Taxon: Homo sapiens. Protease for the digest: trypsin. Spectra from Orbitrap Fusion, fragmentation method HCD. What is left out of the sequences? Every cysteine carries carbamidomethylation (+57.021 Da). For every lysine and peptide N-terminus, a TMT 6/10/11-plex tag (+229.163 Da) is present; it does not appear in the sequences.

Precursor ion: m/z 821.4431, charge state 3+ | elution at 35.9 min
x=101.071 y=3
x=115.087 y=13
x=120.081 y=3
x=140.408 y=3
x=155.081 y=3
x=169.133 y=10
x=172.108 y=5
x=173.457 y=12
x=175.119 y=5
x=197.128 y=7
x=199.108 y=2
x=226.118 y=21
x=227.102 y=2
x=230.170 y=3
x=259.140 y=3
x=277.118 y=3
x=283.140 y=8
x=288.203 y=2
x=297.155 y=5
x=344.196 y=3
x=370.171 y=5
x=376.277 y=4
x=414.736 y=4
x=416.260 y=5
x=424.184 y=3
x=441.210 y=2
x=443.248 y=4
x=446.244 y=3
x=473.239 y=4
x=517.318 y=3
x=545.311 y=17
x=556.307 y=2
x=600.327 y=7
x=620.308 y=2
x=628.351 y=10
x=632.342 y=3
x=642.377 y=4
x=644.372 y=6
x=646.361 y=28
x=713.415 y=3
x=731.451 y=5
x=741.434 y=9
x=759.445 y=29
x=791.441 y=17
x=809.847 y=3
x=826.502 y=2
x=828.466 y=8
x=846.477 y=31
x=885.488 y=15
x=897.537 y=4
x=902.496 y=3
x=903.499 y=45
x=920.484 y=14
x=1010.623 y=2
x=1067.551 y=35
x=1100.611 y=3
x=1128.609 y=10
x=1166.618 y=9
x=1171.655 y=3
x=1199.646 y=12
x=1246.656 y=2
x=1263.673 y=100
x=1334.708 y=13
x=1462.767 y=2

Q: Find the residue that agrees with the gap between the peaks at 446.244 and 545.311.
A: The separation is 99.067, consistent with valine (V) at residue mass 99.068.

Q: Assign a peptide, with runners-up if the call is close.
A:
1. DTVTISGPQAPVFEFVEQLR 99%

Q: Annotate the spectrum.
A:
imm(Q) 101.071
imm(F) 120.081
internal GP 155.081
internal PV-CO 169.133
y1 175.119
internal PV 197.128
internal PQ 226.118
intact tag 230.170
internal FE 277.118
internal GPQ 283.140
y2 288.203
internal PQA 297.155
internal PVF 344.196
internal SGPQ 370.171
y3 416.260
internal FEF 424.184
b2 446.244
internal PVFE 473.239
a3 517.318
b3 545.311
internal PVFEF 620.308
b4-H2O 628.351
y10^2+ 632.342
y5 644.372
b4 646.361
a5 731.451
b5-H2O 741.434
b5 759.445
y6 791.441
b6-H2O 828.466
b6 846.477
b7-H2O 885.488
b7 903.499
y7 920.484
y8 1067.551
a9 1100.611
b9 1128.609
y9 1166.618
a10 1171.655
b10 1199.646
y10-NH3 1246.656
y10 1263.673
y11 1334.708
y12 1462.767